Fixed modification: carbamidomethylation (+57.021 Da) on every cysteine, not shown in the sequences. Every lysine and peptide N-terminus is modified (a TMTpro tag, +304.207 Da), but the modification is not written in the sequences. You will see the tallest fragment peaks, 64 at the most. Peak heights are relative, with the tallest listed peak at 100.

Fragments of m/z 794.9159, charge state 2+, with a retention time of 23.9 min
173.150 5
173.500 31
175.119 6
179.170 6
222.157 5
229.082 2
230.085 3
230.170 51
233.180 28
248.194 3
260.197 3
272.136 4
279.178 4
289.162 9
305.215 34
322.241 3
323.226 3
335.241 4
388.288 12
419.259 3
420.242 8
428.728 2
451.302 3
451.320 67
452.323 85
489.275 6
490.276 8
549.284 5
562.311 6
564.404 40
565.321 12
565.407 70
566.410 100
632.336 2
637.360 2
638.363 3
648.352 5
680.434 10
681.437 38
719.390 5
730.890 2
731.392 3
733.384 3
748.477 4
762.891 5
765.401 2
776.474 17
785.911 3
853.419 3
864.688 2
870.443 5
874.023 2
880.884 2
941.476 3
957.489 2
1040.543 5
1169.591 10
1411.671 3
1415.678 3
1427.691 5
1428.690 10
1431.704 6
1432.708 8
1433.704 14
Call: DEVAHTLTENR
Certainty: highly likely
Modifications: only the fixed ones | Elemental formula: C60[13C]7H110N18[15N]2O24 | Mass error: -0.3 ppm | Stretches of unproven order: L7-E9
Marked peaks:
305.22  cleaved tag
1169.59  y10
289.16  y2
420.24  b1
175.12  y1
648.35  b3
549.28  b2
1040.54  y9
719.39  b4
870.44  y7
272.14  y2-NH3
785.91  parent-H2O^2+
733.38  y6
853.42  y7-NH3
941.48  y8
428.73  b5^2+
957.49  b6
632.34  y5

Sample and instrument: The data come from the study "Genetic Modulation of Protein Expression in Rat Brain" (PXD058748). Derived from Rattus norvegicus. Sample conditions: material: whole brain. enzyme=trypsin. Spectra were recorded on Orbitrap Fusion using HCD fragmentation.